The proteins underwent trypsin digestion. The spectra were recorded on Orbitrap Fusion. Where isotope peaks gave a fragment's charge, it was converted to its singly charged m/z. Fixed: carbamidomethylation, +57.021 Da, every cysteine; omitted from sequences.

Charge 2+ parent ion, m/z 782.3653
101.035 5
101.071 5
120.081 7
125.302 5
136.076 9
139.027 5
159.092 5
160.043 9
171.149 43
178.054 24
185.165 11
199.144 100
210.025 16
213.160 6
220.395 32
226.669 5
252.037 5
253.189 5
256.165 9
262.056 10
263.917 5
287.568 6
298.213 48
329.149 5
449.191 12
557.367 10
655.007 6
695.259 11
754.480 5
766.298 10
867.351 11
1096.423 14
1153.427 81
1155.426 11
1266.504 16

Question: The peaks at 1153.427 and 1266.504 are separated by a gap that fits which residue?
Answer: The gap amounts to 113.077; the matching residue is leucine or isoleucine (L/I) at residue mass 113.084.

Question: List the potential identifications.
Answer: VVVLGGGDTAMDCNR (0.99)

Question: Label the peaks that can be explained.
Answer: 171.149 a2; 185.165 internal-VL-28; 199.144 b2; 213.160 internal-VL; 298.213 b3; 449.191 y3; 695.259 y5; 766.298 y6; 867.351 y7; 1096.423 y10; 1153.427 y11; 1266.504 y12

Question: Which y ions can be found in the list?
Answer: y3, y5, y6, y7, y10, y11 and y12.